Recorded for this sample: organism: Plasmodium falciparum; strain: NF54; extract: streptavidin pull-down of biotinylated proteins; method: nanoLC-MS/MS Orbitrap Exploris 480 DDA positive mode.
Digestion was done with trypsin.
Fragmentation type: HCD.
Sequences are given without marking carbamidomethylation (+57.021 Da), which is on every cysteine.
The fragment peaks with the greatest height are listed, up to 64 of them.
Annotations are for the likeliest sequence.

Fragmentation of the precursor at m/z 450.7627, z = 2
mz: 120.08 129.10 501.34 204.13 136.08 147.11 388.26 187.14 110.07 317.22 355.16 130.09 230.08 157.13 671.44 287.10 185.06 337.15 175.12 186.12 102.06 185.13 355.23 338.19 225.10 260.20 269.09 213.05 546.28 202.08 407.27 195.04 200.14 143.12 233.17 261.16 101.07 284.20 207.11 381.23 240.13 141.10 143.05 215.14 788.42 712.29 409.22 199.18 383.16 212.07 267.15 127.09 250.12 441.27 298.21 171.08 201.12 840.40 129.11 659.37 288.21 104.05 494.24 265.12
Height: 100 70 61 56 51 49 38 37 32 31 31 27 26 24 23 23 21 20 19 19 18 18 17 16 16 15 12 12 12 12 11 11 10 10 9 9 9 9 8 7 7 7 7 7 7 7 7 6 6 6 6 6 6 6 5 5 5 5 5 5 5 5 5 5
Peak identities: 147.11 is y(1) +K, 204.13 is y(2) +G, 317.22 is y(3) +I, 388.26 is y(4) +A, 501.34 is y(5) +I, 671.44 is y(7) +GI, 230.08 is b(2) +DN, 287.10 is b(3) +G, 129.10 is y(1)-H2O, 130.09 is y(1)-NH3, 186.12 is y(2)-H2O, 212.07 is b(2)-H2O, 213.05 is b(2)-NH3, 269.09 is b(3)-H2O, 383.16 is b(4)-NH3, 202.08 is a(2), 284.20 is internal GII, 298.21 is internal IIA
Likeliest peptide: DNGIIAIGK [99%]
Mods: none; Monoisotopic mass: 899.5076 Da; Precursor error: +3.6 ppm; Bond coverage: 7 of 8; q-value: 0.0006; Observed mass: 899.511 Da